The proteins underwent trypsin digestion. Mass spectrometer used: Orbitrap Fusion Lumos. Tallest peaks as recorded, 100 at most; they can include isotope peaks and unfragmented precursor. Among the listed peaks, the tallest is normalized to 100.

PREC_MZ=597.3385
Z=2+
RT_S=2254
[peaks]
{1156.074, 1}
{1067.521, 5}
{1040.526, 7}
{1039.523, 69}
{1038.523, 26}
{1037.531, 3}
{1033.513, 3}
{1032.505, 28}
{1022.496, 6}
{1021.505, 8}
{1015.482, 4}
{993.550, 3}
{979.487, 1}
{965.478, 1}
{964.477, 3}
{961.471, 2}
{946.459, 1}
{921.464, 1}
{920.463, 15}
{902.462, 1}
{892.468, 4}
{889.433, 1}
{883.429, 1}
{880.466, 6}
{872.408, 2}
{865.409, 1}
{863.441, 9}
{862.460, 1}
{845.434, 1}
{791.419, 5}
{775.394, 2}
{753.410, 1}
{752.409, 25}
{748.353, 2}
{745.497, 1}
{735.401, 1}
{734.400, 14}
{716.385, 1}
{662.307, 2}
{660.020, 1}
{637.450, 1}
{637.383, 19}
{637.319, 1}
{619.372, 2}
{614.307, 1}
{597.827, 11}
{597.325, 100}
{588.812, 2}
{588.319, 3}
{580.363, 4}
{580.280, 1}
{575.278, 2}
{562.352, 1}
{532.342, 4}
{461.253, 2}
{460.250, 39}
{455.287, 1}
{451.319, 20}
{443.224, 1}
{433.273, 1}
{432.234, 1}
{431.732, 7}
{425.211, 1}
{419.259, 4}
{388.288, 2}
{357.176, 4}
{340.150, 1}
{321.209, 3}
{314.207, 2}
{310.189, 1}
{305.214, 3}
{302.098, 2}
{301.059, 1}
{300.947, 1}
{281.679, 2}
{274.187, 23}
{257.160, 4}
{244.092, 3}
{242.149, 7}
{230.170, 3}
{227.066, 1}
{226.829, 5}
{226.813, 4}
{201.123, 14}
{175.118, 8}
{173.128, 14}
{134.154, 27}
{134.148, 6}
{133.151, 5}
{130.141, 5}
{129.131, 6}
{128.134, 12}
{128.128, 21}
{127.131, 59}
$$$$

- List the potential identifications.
  TVLQDGEK(+304.21), 99%

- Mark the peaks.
  - reporter, 127.131
- reporter, 128.128
- reporter, 128.134
- reporter, 129.131
- reporter, 130.141
- reporter, 133.151
- reporter, 134.148
- reporter, 134.154
- a2, 173.128
- b2, 201.123
- internal DGE, 302.098
- cleaved tag, 305.214
- b3, 314.207
- internal LQD, 357.176
- y5-H2O++, 431.732
- y5-H2O++ 13C, 432.234
- y1, 451.319
- y2-H2O, 562.352
- y2, 580.363
- b6, 614.307
- y3-H2O, 619.372
- y3, 637.383
- y4-H2O, 734.400
- y4-H2O 13C, 735.401
- y4, 752.409
- y4 13C, 753.410
- y5-H2O, 862.460
- y5-NH3, 863.441
- y5, 880.466
- y6, 993.550

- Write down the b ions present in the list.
  b2, b3 and b6.

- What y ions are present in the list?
  y1, y2, y3, y4, y5 and y6.

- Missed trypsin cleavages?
  No, none.

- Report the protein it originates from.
  Integration host factor subunit alpha (ihfA, Q6MMJ0), residues 34 to 41.